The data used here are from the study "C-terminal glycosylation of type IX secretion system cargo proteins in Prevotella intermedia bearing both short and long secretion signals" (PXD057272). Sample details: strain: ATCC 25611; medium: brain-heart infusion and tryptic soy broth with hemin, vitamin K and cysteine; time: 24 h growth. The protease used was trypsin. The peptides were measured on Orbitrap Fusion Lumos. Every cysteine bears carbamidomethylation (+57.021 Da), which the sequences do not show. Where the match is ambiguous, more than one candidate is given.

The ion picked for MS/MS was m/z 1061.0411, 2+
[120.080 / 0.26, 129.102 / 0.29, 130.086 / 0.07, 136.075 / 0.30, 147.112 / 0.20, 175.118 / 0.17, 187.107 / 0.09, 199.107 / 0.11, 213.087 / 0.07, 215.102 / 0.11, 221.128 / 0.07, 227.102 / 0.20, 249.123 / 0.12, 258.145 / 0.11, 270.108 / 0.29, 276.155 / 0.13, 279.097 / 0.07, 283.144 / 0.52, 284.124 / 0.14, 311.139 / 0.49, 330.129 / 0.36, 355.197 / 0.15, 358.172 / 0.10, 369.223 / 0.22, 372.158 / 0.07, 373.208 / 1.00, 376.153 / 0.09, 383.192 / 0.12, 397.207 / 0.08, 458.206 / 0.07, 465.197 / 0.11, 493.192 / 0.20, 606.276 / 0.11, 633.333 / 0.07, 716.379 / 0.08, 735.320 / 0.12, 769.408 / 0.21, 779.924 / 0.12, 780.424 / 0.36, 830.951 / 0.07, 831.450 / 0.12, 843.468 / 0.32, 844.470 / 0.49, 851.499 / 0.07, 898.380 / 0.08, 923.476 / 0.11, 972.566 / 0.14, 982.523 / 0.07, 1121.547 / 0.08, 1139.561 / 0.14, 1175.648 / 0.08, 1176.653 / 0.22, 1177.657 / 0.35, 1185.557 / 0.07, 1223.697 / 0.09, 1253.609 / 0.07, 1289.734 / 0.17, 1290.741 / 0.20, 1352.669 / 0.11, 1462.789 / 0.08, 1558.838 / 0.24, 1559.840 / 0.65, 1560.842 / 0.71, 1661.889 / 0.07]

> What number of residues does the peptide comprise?
Residues: 18.

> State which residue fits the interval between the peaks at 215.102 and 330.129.
Spacing 115.027 -> aspartate (D), residue mass 115.027.

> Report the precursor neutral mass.
Evaluating 2 × (m/z − 1.00728) gives 2120.068 Da.

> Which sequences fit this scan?
DVDYLEYKINVPDAIPEK
Confidence: 0.99

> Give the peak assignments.
147.112	y1
276.155	y2
373.208	y3
769.408	y7
982.523	y9
1223.697	y11
215.102	b2
330.129	b3
493.192	b4
606.276	b5
735.320	b6
898.380	b7
1139.561	b9
1253.609	b10
1352.669	b11
129.102	y1-H2O
130.086	y1-NH3
258.145	y2-H2O
355.197	y3-H2O
1121.547	b9-H2O
187.107	a2
465.197	a4
284.124	int PDA
383.192	int VPDA
397.207	int PDAI
136.075	Imm-Y

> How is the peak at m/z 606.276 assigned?
For m/z 606.276, the assignment is b5: the first 5 residues (DVDYL), charge 1+.

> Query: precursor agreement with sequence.
Theoretical m/z = 1061.0412, thus error = 0.0 ppm.

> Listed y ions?
y1, y2, y3, y7, y9 and y11.

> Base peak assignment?
The peak at m/z 373.208 is the ion y3, which here means the last 3 residues (PEK), charge 1+.